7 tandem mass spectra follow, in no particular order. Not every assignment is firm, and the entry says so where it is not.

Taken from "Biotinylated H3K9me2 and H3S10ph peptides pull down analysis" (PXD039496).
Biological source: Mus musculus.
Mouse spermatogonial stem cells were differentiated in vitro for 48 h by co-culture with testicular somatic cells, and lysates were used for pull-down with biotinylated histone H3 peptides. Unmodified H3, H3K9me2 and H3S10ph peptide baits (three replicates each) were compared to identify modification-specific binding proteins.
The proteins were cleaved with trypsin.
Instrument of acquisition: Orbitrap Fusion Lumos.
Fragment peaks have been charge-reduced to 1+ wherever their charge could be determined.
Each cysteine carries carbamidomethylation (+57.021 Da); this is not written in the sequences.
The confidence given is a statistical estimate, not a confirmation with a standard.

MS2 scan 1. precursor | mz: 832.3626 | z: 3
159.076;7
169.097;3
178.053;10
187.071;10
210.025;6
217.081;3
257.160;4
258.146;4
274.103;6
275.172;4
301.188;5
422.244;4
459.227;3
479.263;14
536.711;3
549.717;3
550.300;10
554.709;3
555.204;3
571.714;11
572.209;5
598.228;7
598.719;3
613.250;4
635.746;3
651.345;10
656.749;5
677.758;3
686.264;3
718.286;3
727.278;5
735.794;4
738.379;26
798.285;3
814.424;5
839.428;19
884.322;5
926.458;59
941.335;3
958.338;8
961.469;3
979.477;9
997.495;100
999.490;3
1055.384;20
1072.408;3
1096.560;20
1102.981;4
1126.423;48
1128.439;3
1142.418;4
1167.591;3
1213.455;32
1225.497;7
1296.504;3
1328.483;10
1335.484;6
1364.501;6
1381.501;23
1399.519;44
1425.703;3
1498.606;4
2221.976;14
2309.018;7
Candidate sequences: {"GESPACSDHESGNAVASTSTAGFQK": "99%"}
Annotation: y10 997.495 | y9 926.458 | b14 1399.519 | y7 738.379 | b14-H2O 1381.501 | y11 1096.560 | y8 839.428 | y22 2221.976 | y4 479.263 | y6 651.345 | b2 187.071 | b13 1328.483 | y5 550.300 | y10-H2O 979.477 | y23 2309.018 | a2 159.076 | b3 274.103 | y2-NH3 258.146 | y22-NH3++ 1102.981 | y2-H2O 257.160 | y2 275.172 | y3 422.244 | y12 1167.591 | PA internal 169.097 | b9 941.335 | ES internal 217.081 | y15 1425.703 | b12-H2O++ 598.719

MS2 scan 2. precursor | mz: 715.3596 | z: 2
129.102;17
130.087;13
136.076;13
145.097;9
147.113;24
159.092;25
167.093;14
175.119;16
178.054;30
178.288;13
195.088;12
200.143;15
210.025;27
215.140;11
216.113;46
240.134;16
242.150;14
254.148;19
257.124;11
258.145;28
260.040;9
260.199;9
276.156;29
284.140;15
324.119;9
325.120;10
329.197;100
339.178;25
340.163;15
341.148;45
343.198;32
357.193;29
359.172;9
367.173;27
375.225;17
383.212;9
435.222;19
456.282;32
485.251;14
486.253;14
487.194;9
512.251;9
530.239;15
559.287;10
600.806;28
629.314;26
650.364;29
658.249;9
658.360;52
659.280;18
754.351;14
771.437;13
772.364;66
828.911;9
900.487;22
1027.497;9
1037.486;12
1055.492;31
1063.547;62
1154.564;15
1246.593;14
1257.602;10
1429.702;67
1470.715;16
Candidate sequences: {"TAGHYELPWVEK": "99%"}
Annotation: b7 772.364 | y8 1063.547 | y5 658.360 | b9 1055.492 | y2 276.156 | y2-H2O 258.145 | y9++ 600.806 | b4 367.173 | y10++ 629.314 | imm(W) 159.092 | a4 339.178 | y1 147.113 | y7 900.487 | b6 659.280 | y1-H2O 129.102 | y3 375.225 | b10 1154.564 | b5 530.239 | PW internal 284.140 | GH-CO internal 167.093 | b7-H2O 754.351 | y1-NH3 130.087 | y6 771.437 | imm(Y) 136.076 | b9-H2O 1037.486 | GH internal 195.088 | a9 1027.497 | PWVE internal 512.251 | a2 145.097 | GHYE internal 487.194

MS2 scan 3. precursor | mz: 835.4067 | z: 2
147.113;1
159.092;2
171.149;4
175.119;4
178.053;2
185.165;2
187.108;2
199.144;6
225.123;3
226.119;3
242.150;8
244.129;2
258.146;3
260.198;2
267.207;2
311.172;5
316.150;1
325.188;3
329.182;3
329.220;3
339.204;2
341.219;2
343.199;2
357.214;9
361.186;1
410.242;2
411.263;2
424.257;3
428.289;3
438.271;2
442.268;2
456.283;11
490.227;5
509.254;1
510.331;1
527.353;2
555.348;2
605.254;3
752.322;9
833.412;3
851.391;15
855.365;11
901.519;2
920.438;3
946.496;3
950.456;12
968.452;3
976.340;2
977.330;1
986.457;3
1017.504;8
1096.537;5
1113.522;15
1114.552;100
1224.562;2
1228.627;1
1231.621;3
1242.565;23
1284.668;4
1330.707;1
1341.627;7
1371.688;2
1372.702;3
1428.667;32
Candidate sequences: {"LQSVEYVVFDEADR": "99%"}
Annotation: y12 1428.667 | y10 1242.565 | y9 1113.522 | y7 851.391 | y8 950.456 | y6 752.322 | b2 242.150 | y11 1341.627 | b3-H2O 311.172 | y4 490.227 | y1 175.119 | b3 329.182 | b2-NH3 225.123 | y5 605.254 | b4-H2O 410.242 | y10-H2O 1224.562 | y3 361.186 | SVE internal 316.150

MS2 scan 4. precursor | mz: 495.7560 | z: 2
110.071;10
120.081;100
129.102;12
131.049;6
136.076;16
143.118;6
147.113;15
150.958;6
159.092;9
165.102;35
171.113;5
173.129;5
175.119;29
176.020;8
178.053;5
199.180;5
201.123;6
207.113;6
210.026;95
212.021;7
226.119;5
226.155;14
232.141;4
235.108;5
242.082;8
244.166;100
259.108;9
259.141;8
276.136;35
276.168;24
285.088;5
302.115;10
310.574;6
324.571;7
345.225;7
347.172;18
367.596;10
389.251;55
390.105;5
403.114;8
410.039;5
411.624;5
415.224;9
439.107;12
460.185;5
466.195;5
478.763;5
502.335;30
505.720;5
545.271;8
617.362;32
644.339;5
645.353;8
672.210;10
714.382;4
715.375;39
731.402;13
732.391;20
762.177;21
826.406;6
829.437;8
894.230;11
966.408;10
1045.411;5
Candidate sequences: {"FQAVWDPK": "99%"}
Annotation: y2 244.166 | imm(F) 120.081 | y6 715.375 | b2 276.136 | b3 347.172 | y1 147.113 | y2-H2O 226.155 | y1-H2O 129.102 | imm(W) 159.092 | b2-NH3 259.108 | y4 545.271 | y7-NH3 826.406 | y5 644.339

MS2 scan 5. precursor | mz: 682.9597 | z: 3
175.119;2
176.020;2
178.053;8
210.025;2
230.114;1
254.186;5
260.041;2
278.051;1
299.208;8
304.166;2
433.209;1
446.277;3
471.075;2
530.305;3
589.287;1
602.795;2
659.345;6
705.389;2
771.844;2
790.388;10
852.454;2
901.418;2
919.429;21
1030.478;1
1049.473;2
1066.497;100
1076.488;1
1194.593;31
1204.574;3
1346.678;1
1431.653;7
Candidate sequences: {"DGNEAEPDDDHFSIGVSSR": "60%", "other": "40%"}
Annotation: y13 1431.653 | y14-H2O++ 771.844 | y1 175.119 | y8 852.454 | y7 705.389

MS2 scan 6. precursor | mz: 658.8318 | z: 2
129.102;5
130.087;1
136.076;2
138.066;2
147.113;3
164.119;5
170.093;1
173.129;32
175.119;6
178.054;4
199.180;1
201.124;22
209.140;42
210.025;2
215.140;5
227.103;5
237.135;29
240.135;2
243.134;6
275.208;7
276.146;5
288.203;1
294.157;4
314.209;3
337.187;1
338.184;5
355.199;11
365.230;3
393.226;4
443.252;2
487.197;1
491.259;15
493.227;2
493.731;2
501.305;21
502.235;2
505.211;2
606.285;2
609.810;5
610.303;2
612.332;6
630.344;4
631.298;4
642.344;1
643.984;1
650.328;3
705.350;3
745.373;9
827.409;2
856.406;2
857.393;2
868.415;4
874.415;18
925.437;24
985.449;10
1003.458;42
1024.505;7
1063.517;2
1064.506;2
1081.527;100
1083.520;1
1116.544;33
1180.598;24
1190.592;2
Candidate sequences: {"SLIEEDEPEKK": "99%"}
Annotation: y8 1003.458 | y9 1116.544 | a2 173.129 | b2 201.124 | y4 501.305 | y7 874.415 | PEK internal 355.199 | y8-H2O 985.449 | y6 745.373 | y2 275.208 | y5-H2O 612.332 | y1-H2O 129.102 | y5 630.344 | b3 314.209 | y1 147.113 | y7-NH3 857.393 | b4 443.252 | y8++ 502.235 | y8-H2O++ isotope 493.731 | y8-H2O++ 493.227 | y7-H2O 856.406 | PEK-H2O internal 337.187 | y1-NH3 130.087

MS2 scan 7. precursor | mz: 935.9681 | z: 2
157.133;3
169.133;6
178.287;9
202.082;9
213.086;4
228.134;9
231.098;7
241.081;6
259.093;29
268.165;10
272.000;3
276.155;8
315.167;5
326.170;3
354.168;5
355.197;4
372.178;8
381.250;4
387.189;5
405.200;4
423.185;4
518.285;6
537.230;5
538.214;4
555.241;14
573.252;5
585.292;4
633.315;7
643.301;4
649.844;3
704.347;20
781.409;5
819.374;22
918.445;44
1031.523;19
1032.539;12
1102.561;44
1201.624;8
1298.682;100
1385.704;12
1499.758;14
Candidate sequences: {"EELNSPVAIVDADLEEK": "99%"}
Annotation: y12 1298.682 | y8 918.445 | y10 1102.561 | b2 259.093 | y7 819.374 | y6 704.347 | y9 1031.523 | b5-H2O 555.241 | y14 1499.758 | y13 1385.704 | PVA internal 268.165 | NS internal 202.082 | LN internal 228.134 | y11 1201.624 | b3 372.178 | y2 276.155 | a2 231.098 | y5 633.315 | y4 518.285 | b2-H2O 241.081 | b3-H2O 354.168 | b5 573.252 | LNS internal 315.167 | y3-H2O 387.189 | PVAI internal 381.250 | SPVA internal 355.197 | y3 405.200 | y12++ 649.844